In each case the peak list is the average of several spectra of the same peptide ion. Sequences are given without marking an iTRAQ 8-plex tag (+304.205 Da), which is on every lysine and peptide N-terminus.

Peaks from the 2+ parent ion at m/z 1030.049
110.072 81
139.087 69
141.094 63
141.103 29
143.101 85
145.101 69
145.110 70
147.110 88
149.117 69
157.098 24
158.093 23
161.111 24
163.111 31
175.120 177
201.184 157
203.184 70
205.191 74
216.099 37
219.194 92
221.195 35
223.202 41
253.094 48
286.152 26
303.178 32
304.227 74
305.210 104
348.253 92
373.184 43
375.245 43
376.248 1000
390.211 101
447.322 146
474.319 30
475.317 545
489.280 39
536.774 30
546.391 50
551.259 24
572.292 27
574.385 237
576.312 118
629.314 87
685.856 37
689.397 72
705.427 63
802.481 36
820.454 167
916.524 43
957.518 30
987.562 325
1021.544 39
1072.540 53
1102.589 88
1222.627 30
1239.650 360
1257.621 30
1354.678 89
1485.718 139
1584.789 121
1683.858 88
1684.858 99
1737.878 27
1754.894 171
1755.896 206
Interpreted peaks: 175.120: y1 +R | 303.178: y2 +Q | 390.211: y3 +S | 489.280: y4 +V | 576.312: y5 +S | 689.397: y6 +I | 802.481: y7 +I | 916.524: y8 +N | 987.562: y9 +A | 1102.589: y10 +D | 1239.650: y11 +H | 1354.678: y12 +D | 1485.718: y13 +M | 1584.789: y14 +V | 1683.858: y15 +V | 376.248: b1 +A | 475.317: b2 +V | 574.385: b3 +V | 705.427: b4 +M | 820.454: b5 +D | 957.518: b6 +H | 1072.540: b7 +D | 572.292: b8++ +A | 1257.621: b9 +N | 629.314: b9++ | 685.856: b10++ +I | 158.093: y1-NH3 | 286.152: y2-NH3 | 373.184: y3-NH3 | 1222.627: y11-NH3 | 348.253: a1 | 447.322: a2 | 546.391: a3 | 1021.544: p-NH3++ | 216.099: int(SQ) | 253.094: int(DH) | 110.072: immonium H | 305.210: intact tag | 1684.858: y15 M+1
Possible peptides:
* AVVMDHDANIISVSQR (0.99)
Chemical formula: C80[13C]7H147N26[15N]O28S; Calculated mass: 2058.0835 Da; Matched intensity: 74%; Protein: Glycerol kinase (glpK, P0A6F3); Location: 19-34; Taxon: Escherichia coli; Order not fixed by the main ion series: none

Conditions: Sample from Escherichia coli. The spectra were recorded with HCD fragmentation.